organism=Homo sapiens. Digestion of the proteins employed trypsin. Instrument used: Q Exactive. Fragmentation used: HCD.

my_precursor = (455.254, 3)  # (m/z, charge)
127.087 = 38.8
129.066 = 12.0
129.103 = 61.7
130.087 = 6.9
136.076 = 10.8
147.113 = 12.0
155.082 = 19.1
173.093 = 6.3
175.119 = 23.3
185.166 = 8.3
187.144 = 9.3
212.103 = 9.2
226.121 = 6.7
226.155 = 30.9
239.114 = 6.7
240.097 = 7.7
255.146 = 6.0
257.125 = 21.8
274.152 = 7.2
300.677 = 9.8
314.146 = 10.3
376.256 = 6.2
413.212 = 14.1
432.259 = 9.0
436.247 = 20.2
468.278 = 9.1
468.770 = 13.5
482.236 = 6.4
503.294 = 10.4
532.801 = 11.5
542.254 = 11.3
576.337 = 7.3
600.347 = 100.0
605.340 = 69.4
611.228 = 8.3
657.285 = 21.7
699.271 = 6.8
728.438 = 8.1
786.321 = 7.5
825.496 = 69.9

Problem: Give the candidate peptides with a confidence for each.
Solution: GPGAQQPKPASLGR
Probability: 99%
Other possibilities: nothing close

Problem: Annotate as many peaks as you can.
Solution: y6 (600.347), y8 (825.496), y12²⁺ (605.340), a2 (127.087), internal-PK (226.155), y1 (175.119), internal-QQ (257.125), y13³⁺ (436.247), b2 (155.082), y9-NH3²⁺ (468.770), internal-GA (129.066), y10-NH3²⁺ (532.801), y5 (503.294), y6²⁺ (300.677), b3 (212.103), y9-H2O²⁺ (468.278), y4 (432.259), y7 (728.438), internal-QP (226.121), internal-PGAQQ (482.236)